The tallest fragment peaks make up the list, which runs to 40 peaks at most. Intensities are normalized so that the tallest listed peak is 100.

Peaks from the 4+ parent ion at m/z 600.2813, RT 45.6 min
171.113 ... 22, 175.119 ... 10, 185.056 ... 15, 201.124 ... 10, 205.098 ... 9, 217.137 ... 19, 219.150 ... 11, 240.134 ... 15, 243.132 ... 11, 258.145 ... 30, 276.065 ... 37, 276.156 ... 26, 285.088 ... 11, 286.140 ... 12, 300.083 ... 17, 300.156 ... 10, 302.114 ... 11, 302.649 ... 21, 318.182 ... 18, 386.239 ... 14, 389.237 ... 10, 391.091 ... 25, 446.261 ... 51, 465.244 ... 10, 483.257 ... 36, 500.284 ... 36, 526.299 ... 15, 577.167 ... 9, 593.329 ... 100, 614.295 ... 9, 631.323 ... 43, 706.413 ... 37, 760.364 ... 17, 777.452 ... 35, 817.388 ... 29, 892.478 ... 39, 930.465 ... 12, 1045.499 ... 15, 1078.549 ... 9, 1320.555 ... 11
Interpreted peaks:
mz,ion
593.329,y5
446.261,y4
631.323,b6
892.478,y8
706.413,y6
276.065,int(DC(cam))
500.284,b5
483.257,b5-NH3
777.452,y7
258.145,y2-H2O
817.388,b8
276.156,y2
391.091,int(DC(cam)D)
171.113,int(GL)
318.182,int(IFG)
760.364,b7
1045.499,b10
386.239,b4
930.465,b9
286.140,int(GLD)
1320.555,b12
302.114,int(DW)
243.132,int(LE)
389.237,y3
300.156,int(EGL)
201.124,int(SI)
205.098,int(FG)
614.295,b6-NH3
577.167,int(DC(cam)DW)
1078.549,y9
Potential peptides:
#1 KGSINMEGLDC(cam)DWDAIFGLEK (confident, 99%)
Calculated monoisotopic mass: 2397.0981 Da
Matched intensity: 84%
Cleavages seen: 15 of 20
Measured neutral mass: 2397.096 Da

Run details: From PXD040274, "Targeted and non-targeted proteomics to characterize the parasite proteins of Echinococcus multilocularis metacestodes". The sample was prepared from Echinococcus multilocularis. Sample details: material: metacestode vesicle tissue; method: nanoLC C18, Q Exactive, data-dependent label-free. Cleaved with trypsin. Dissociation method: HCD.